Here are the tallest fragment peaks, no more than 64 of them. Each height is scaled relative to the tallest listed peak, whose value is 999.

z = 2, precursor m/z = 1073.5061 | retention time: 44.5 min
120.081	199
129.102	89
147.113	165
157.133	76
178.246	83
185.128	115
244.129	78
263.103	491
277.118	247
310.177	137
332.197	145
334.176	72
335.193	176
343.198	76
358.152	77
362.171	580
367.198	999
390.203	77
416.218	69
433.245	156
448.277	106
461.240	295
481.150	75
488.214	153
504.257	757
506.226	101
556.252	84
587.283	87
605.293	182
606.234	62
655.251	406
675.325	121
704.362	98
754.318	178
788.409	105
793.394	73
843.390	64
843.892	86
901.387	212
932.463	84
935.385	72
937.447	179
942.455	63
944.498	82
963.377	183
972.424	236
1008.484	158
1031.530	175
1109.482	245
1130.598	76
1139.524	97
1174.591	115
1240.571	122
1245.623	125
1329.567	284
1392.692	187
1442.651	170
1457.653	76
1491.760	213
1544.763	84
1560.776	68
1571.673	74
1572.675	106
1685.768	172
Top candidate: FDVVSGVIGYHAFVC(triox)HGYK
Match confidence: very likely, 90%
Precursor error: -0.6 ppm | Backbone bonds with an ion: 15 of 18 | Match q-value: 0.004 | Precursor neutral mass: 2144.998 Da | Order not fixed by the main ion series: F1-D2, S5-G6, G9-Y10
Marked peaks: y3 (367.198), y4 (504.257), b3 (362.171), b2 (263.103), y5 (655.251), b4 (461.240), y11 (1329.567), y9 (1109.482), y8 (972.424), b14 (1491.760), y7 (901.387), imm. F (120.081), b13 (1392.692), b6 (605.293), y6 (754.318), y15 (1685.768), y12 (1442.651), y1 (147.113), a4 (433.245), y2 (310.177), b12 (1245.623), b11 (1174.591), b7 (704.362), y1-H2O (129.102), b6-H2O (587.283), y15++ iso1 (843.892), internal-VSG (244.129), internal-GYH (358.152), internal-VVSG (343.198), a3 (334.176), y15++ (843.390), y17++ (942.455)

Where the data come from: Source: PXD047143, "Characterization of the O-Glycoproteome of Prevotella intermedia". The analysed material came from Prevotella intermedia ATCC 25611 = DSM 20706. Recorded for this sample: strain: ATCC 25611. The enzyme used for digestion was trypsin. Acquisition was done on Orbitrap Fusion Lumos.